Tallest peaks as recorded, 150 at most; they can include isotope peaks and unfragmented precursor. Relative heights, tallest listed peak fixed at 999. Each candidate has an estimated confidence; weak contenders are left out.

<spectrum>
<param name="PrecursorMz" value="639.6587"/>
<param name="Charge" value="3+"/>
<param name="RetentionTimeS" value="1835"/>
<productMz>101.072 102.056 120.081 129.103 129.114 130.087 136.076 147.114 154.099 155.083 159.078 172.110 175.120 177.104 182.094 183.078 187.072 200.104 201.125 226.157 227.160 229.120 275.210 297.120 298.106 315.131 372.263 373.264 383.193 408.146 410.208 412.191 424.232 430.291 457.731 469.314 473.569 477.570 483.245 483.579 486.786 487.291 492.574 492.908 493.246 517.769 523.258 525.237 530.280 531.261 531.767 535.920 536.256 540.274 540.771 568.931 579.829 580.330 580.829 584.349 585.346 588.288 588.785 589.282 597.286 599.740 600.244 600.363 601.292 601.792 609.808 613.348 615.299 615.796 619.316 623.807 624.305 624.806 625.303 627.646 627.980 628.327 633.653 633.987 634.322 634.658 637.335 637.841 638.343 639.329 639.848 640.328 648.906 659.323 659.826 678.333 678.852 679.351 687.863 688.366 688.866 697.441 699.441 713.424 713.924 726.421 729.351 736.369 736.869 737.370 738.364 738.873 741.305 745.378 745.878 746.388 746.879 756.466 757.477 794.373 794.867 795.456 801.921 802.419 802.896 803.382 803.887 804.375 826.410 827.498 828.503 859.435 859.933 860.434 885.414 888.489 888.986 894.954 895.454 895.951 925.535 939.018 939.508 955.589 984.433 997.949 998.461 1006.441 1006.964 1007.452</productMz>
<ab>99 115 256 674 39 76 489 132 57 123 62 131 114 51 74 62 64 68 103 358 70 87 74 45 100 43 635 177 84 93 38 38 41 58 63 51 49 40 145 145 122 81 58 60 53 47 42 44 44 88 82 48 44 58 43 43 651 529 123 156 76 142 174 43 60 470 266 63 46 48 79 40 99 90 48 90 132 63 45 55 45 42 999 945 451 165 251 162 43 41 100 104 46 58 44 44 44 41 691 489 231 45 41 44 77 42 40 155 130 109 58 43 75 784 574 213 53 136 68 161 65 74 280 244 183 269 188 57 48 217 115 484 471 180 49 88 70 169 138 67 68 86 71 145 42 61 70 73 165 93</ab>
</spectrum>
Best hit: QADLDTDWGATLAEVRR - confident, 99%
Formula: C81H129N25O29
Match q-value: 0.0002
Source protein: RNase adapter RapZ (C3Y92_11935, A0A4V0YQY2)
Protein positions: 70-86
Fragment annotation:
- 101.072: a1+
- 102.056: imm. E
- 129.114: imm. R
- 172.110: a2+
- 175.120: y1+
- 182.094: b2-H2O+
- 183.078: b2-NH3+
- 200.104: b2+
- 297.120: b3-H2O+
- 298.106: b3-NH3+
- 315.131: b3+
- 410.208: b4-H2O+
- 430.291: y3+
- 486.786: y9++
- 487.291: y9++ 13C
- 525.237: b5-H2O+
- 579.829: y10++
- 580.330: y10++ 13C
- 580.829: y10++ 13C2
- 613.348: y5-NH3+
- 633.653: parent-H2O+++
- 633.987: parent-H2O+++ 13C
- 634.322: parent-H2O+++ 13C2
- 634.658: parent-H2O+++ 13C3
- 637.335: y11++
- 637.841: y11++ 13C
- 638.343: y11++ 13C2
- 678.852: y12-H2O++
- 679.351: y12-H2O++ 13C
- 687.863: y12++
- 688.366: y12++ 13C
- 688.866: y12++ 13C2
- 736.369: y13-H2O++
- 736.869: y13-H2O++ 13C
- 737.370: y13-H2O++ 13C2
- 741.305: b7-H2O+
- 745.378: y13++
- 745.878: y13++ 13C
- 801.921: y14++
- 802.419: y14++ 13C
- 859.435: y15++
- 859.933: y15++ 13C
- 860.434: y15++ 13C2
- 894.954: y16++
- 895.454: y16++ 13C
- 895.951: y16++ 13C2

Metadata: The sample: material: cells; genotype: wild type; treatment: electron donor: ethanol; dose: 20 mM; medium: sulfate basal medium with cobalt and vitamin B12; time: mid-exponential phase. The sample was digested using trypsin. Tandem mass spectra were obtained on Orbitrap Exploris 480 by means of HCD fragmentation.